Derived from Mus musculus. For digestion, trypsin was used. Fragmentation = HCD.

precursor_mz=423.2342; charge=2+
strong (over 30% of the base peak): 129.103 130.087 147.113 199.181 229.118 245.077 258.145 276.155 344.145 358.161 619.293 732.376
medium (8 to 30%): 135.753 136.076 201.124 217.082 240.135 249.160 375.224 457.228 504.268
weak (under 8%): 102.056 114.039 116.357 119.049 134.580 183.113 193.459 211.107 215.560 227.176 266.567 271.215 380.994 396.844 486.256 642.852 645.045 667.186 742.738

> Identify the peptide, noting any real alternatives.
- ILDEVEK: near certain, 99%

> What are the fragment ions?
- 102.06: Imm-E
- 129.10: y1-18
- 130.09: y1-17
- 147.11: y1
- 199.18: a2
- 201.12: internal LD-28
- 217.08: internal DE-28
- 227.18: b2
- 229.12: internal LD
- 245.08: internal DE
- 258.15: y2-18
- 276.16: y2
- 344.15: internal DEV
- 358.16: internal LDE
- 375.22: y3
- 457.23: internal LDEV
- 486.26: y4-18
- 504.27: y4
- 619.29: y5
- 732.38: y6

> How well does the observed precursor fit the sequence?
Calculated m/z 423.2344 implies an error of -0.4 ppm.

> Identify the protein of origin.
DENN domain-containing protein 2A (Dennd2a, Q8C4S8), residues 673 to 679; number of other genes with the same peptide: 2.

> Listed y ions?
y1, y2, y3, y4, y5 and y6.